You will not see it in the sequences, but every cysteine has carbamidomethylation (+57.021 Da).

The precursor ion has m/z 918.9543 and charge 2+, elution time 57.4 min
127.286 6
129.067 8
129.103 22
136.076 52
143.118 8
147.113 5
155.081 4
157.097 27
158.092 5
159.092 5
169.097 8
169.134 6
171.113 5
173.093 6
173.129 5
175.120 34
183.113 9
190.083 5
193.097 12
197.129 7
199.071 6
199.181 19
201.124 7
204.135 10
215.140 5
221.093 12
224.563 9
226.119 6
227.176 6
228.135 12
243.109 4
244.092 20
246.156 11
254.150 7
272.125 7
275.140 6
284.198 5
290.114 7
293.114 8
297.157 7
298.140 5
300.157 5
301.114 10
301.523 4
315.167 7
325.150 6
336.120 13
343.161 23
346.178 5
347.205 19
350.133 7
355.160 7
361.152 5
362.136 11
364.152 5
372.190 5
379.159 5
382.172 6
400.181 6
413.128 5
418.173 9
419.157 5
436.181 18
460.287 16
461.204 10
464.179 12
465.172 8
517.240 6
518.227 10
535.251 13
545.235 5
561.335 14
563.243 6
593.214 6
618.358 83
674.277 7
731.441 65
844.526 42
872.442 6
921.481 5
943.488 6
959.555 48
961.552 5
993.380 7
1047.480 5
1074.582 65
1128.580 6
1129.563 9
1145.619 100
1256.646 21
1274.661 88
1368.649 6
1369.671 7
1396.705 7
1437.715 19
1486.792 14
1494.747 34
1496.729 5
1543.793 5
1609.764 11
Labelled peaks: y11 at 1145.62 | y12 at 1274.66 | y6 at 618.36 | y7 at 731.44 | y10 at 1074.58 | imm. Y at 136.08 | y9 at 959.56 | y8 at 844.53 | y1 at 175.12 | y14 at 1494.75 | b2 at 157.10 | b4 at 343.16 | a2 at 129.10 | y12-18 at 1256.65 | int. GAD at 244.09 | y3 at 347.21 | int. II-28 at 199.18 | y13 at 1437.72 | y4 at 460.29 | y5 at 561.34 | a6 at 535.25 | int. DGY at 336.12 | b3 at 228.14 | int. GY-28 at 193.10 | int. GY at 221.09 | y2 at 246.16 | y15 at 1609.76 | int. GADG at 301.11 | int. IG-28 at 143.12 | int. YE at 293.11 | int. GA at 129.07 | int. TL-18 at 197.13 | b10 at 993.38 | a4 at 315.17 | int. GYE at 350.13 | b7-18 at 674.28 | y11-17 at 1128.58 | int. II at 227.18 | b5 at 400.18 | int. TA at 173.09 | b6 at 563.24 | b5-18 at 382.17 | b4-18 at 325.15 | int. IIG at 284.20 | b6-18 at 545.24 | int. YEA at 364.15 | a5 at 372.19 | int. TL at 215.14 | int. IG at 171.11 | y1-17 at 158.09 | int. TA-18 at 155.08
First choice: VGADGYEADDIIGTLTAR 0.99
Modified residues: none
Chemical formula: C78H125N21O30
Theoretical neutral mass: 1835.8901 Da
Intensity explained: 75%
Bonds covered: 16 of 17
Measured neutral mass: 1835.894 Da
Order not fixed by the main ion series: V1-G2

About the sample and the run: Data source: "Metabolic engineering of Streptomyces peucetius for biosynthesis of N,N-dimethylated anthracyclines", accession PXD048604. The sample originates from Streptomyces peucetius subsp. caesius. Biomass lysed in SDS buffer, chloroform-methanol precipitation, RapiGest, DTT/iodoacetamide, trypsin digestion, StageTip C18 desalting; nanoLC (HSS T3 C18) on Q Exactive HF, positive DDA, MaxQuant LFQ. The proteins were cleaved with trypsin. Data were collected with HCD fragmentation on Q Exactive HF.